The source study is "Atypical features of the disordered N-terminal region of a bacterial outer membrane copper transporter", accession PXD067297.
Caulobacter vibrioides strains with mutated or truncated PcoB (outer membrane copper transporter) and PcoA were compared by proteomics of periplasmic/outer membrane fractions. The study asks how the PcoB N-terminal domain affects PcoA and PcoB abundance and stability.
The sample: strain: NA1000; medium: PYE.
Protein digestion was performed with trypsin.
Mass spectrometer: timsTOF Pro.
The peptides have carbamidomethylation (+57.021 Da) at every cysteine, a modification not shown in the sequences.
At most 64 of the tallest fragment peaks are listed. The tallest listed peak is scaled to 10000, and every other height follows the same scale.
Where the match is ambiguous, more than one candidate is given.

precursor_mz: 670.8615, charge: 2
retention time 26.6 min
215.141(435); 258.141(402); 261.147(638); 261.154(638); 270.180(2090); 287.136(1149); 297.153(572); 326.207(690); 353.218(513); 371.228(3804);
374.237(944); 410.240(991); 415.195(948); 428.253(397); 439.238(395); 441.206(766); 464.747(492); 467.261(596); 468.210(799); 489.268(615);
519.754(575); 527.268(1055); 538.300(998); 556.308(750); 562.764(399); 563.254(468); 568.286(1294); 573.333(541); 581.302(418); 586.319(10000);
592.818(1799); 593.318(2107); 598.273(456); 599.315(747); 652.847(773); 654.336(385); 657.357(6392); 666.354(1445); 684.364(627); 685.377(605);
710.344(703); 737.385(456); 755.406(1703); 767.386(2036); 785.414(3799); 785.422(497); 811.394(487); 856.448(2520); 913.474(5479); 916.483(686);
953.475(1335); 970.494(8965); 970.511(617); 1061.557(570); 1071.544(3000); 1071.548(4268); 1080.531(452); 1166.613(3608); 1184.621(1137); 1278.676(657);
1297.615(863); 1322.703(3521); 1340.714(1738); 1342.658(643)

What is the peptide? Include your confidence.
GVLTGGAQAPDLNK
Chance of being right: 99%

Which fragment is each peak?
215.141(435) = n/a; 258.141(402) = n/a; 261.147(638) = n/a; 261.154(638) = y2+; 270.180(2090) = b3+; 287.136(1149) = int. TGGA; 297.153(572) = int. QAP; 326.207(690) = n/a; 353.218(513) = b4-H2O+; 371.228(3804) = b4+;
374.237(944) = y3+; 410.240(991) = b5-H2O+; 415.195(948) = n/a; 428.253(397) = b5+; 439.238(395) = n/a; 441.206(766) = n/a; 464.747(492) = n/a; 467.261(596) = b6-H2O+; 468.210(799) = n/a; 489.268(615) = y4+;
519.754(575) = n/a; 527.268(1055) = y11-H2O++; 538.300(998) = b7-H2O+; 556.308(750) = b7+; 562.764(399) = n/a; 563.254(468) = n/a; 568.286(1294) = n/a; 573.333(541) = n/a; 581.302(418) = n/a; 586.319(10000) = y5+;
592.818(1799) = y12++; 593.318(2107) = y12++ isotope; 598.273(456) = n/a; 599.315(747) = n/a; 652.847(773) = n/a; 654.336(385) = n/a; 657.357(6392) = y6+; 666.354(1445) = b8-H2O+; 684.364(627) = b8+; 685.377(605) = n/a;
710.344(703) = n/a; 737.385(456) = b9-H2O+; 755.406(1703) = b9+; 767.386(2036) = n/a; 785.414(3799) = y7+; 785.422(497) = n/a; 811.394(487) = n/a; 856.448(2520) = y8+; 913.474(5479) = y9+; 916.483(686) = n/a;
953.475(1335) = y10-NH3+; 970.494(8965) = y10+; 970.511(617) = n/a; 1061.557(570) = n/a; 1071.544(3000) = y11+; 1071.548(4268) = n/a; 1080.531(452) = n/a; 1166.613(3608) = y12-H2O+; 1184.621(1137) = y12+; 1278.676(657) = n/a;
1297.615(863) = n/a; 1322.703(3521) = n/a; 1340.714(1738) = precursor+; 1342.658(643) = n/a

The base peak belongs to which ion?
The signal at m/z 586.319 is annotated y5+: the last 5 residues (PDLNK), charge 1+.

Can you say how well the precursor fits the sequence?
The computed m/z is 670.8621; the error is therefore -0.8 ppm.

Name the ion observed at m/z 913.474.
The signal at m/z 913.474 corresponds to y9+, namely the last 9 residues (GAQAPDLNK), charge 1+.

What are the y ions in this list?
y2, y3, y4, y5, y6, y7, y8, y9, y10, y11 and y12.